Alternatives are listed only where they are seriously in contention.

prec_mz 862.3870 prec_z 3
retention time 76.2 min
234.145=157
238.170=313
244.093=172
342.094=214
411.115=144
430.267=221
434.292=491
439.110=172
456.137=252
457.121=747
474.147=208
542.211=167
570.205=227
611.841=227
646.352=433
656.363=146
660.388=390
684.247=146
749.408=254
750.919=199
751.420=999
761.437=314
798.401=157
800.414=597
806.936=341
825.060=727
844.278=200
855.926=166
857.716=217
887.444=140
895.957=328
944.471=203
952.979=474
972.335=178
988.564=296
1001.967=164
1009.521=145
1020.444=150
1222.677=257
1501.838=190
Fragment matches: 234.145: y2 +SK | 430.267: y4 +PV | 656.363: y6 +PE | 798.401: y14 2+ | 244.093: b2 +QD | 474.147: b4 +DD | 749.408: y14-H3PO4 2+ | 342.094: b3-NH3 | 456.137: b4-H2O | 457.121: b4-NH3 | 570.205: b5-NH3 | 684.247: b6-NH3 | 844.278: b7-NH3 | 972.335: b8-H2O
Interpretation: QDDDLNC(cam)EPLSPHNIT(ph)PEPVSK
Estimated confidence: 85%
Runners-up: none found
PTMs: carbamidomethylation on C7 and phosphorylation on T16
Formula: C105H166N29O43PS
Monoisotopic mass: 2584.1153 Da
Error: +9.2 ppm
Bond coverage: 6 of 21
Organism: Homo sapiens
Neutral mass: 2584.139 Da
Residues whose order the peaks leave open: Q1-D2, L5-E8, P9-T16, P17-E18, P19-V20, S21-K22

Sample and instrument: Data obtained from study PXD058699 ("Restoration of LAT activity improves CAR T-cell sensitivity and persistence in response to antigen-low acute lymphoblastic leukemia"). In terms of species, the sample is from Homo sapiens. Sample details: strain: Jurkat (CD22BBz CAR clone) co-incubated with NALM6; material: cells; time: 15 min co-incubation; extract: phosphopeptides (TiO2 and Fe-NTA enrichment); fraction: high pH fraction 11. Peptides were generated by digestion with trypsin. Instrument: Q Exactive HF-X; fragmentation: HCD.